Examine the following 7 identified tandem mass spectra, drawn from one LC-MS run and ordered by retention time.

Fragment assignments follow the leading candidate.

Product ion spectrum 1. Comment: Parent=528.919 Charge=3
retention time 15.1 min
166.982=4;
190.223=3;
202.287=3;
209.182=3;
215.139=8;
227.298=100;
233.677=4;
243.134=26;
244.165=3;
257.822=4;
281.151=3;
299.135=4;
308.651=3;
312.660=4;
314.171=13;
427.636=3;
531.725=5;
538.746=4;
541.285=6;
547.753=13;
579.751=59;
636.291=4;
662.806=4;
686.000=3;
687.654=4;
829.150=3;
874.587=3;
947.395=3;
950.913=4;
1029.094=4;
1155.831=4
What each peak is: a2 (215.139), b2 (243.134), internal-PNS (299.135), b3 (314.171), y4 (541.285), y10-CH4SO++ (547.753), y10++ (579.751), y11++ (636.291), y12-H2O++ (662.806), y8 (947.395)
Potential peptides:
1) LEAIPNSGM[Oxidation]DHTQR	0.90

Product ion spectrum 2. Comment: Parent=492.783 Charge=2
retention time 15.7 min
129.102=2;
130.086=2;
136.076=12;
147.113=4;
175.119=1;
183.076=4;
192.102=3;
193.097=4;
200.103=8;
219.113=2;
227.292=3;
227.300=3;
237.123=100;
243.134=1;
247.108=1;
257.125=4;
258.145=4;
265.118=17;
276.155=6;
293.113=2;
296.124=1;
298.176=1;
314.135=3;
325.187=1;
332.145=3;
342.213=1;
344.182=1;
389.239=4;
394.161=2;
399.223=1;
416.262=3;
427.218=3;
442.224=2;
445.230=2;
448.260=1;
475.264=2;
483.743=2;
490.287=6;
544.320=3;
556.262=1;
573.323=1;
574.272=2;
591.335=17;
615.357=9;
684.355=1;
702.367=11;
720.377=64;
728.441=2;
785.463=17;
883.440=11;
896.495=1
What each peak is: y1 (175.119), b2-NH3 (183.076), b2 (200.103), b3 (257.125), y3-NH3 (342.213), y4 (416.262), y5 (544.320), y6 (615.357), y7 (728.441), y8 (785.463), y9-NH3 (896.495)
Potential peptides:
1) AQGIAQGAIR	0.90
Probably mixed in: TYETTLEK [z=2] - y1 (147.113), b2 (265.118), y2 (276.155), y3 (389.239), b3 (394.161), y4 (490.287), y5 (591.335), y6 (720.377), y7 (883.440)

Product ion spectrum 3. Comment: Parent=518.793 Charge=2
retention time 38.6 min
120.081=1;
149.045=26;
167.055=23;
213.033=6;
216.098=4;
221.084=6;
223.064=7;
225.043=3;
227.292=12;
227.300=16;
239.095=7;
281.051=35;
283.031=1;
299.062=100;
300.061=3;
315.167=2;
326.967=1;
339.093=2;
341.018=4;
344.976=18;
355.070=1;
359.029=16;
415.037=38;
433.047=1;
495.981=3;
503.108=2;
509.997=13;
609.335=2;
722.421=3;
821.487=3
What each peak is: imm F (120.081), b2 (216.098), b3 (315.167), y5 (609.335), y6 (722.421), y7 (821.487)
Potential peptides:
1) SQVLFSVTR	0.90

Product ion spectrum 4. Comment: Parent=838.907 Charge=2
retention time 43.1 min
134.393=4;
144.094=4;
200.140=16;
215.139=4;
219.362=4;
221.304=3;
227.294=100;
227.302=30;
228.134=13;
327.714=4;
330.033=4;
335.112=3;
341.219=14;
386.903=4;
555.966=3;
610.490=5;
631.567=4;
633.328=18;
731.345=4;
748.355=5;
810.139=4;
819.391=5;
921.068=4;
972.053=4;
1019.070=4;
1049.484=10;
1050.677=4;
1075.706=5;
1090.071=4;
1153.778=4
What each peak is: a2 (200.140), b2 (228.134), b3 (341.219), y5 (633.328), y6 (748.355), y7 (819.391), y9 (1049.484)
Potential peptides:
1) NLLTGETEADPEM[Oxidation]IK	0.90

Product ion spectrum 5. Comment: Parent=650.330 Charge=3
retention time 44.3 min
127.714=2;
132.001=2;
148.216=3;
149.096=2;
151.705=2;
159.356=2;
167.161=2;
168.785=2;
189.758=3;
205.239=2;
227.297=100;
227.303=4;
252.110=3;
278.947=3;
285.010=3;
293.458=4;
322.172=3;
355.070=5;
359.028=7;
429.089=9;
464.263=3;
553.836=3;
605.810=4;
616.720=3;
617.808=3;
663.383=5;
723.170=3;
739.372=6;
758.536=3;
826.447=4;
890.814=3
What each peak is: b2 (252.110), b4 (464.263), y10++ (605.810), y5 (663.383), b7 (739.372), y6 (826.447)
Potential peptides:
1) NHLVSSTPATDYFLQQK	0.90

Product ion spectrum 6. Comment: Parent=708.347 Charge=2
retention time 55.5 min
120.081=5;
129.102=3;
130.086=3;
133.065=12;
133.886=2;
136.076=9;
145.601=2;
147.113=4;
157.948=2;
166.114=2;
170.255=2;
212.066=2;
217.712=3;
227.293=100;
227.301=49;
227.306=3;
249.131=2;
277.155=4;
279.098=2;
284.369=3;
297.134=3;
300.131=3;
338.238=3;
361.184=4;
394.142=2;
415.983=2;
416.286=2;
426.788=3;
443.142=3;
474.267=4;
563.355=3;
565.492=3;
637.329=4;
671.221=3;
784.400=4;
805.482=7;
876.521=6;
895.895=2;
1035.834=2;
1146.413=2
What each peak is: imm F (120.081), y1-H2O (129.102), y1-NH3 (130.086), imm Y (136.076), y1 (147.113), b2 (279.098), y4 (416.286), y5 (563.355), y7 (805.482), y8 (876.521)
Potential peptides:
1) YDNM[Oxidation]AELFAVVK	0.90

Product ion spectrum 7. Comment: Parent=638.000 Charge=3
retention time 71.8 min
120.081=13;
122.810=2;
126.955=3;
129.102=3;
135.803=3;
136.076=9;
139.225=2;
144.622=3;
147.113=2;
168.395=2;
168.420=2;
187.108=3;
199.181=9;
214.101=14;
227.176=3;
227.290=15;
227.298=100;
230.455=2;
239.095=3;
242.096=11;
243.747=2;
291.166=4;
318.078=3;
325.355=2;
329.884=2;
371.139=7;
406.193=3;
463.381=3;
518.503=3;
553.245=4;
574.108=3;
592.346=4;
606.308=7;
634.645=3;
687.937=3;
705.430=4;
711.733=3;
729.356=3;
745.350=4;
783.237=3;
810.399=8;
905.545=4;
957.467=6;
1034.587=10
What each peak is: imm F (120.081), y1-H2O (129.102), imm Y (136.076), y1 (147.113), y2-NH3 (187.108), a2 (199.181), b2 (227.176), y3 (291.166), y4 (406.193), y6 (606.308), b7 (705.430), y14++ (745.350), y8 (810.399), y9 (957.467)
Potential peptides:
1) LIPVPANSYFGFSIDSGK	0.99

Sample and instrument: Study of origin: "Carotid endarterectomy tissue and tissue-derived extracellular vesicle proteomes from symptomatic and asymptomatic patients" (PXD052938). The sample originates from Homo sapiens. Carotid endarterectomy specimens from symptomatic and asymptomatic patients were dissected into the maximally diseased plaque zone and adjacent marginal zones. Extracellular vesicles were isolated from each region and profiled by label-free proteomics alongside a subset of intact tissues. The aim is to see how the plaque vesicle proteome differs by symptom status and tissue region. For digestion, trypsin was used. Data were collected with HCD fragmentation on Orbitrap Exploris 480.